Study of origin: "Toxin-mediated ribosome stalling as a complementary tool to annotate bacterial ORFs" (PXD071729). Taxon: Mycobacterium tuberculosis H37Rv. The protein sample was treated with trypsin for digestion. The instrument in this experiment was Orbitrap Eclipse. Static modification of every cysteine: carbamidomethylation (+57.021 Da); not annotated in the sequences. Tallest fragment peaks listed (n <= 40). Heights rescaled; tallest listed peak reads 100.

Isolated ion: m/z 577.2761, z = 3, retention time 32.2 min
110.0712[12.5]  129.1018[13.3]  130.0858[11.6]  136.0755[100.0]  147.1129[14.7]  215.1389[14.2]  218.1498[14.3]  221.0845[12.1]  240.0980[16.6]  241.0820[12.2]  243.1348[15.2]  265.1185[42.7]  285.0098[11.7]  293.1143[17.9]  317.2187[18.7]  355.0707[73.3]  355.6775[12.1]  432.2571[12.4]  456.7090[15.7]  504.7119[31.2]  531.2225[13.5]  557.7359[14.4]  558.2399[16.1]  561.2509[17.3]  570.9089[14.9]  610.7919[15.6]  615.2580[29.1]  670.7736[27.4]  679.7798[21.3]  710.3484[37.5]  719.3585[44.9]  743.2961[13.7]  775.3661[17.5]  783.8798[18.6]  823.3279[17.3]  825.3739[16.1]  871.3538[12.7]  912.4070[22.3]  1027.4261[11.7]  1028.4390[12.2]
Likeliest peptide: YESGDRDPDQHIVAK
Probability: 90%
Monoisotopic mass: 1728.8067 Da | Precursor mass error: -0.1 ppm | Protein match: Transcriptional regulatory protein (Rv2017, O53463) | Protein positions: 36-50 | Organism: Mycobacterium tuberculosis | Measured neutral mass: 1728.806 Da | Order not fixed by the main ion series: S3-D7, P8-I12
Ion assignments:
m/z 110.0712: immonium H
m/z 129.1018: y1-H2O
m/z 130.0858: y1-NH3
m/z 136.0755: immonium Y
m/z 147.1129: y1
m/z 218.1498: y2
m/z 265.1185: a2
m/z 293.1143: b2
m/z 317.2187: y3
m/z 710.3484: y13-H2O^2
m/z 719.3585: y13^2
m/z 775.3661: y14-NH3^2
m/z 783.8798: y14^2
m/z 823.3279: b7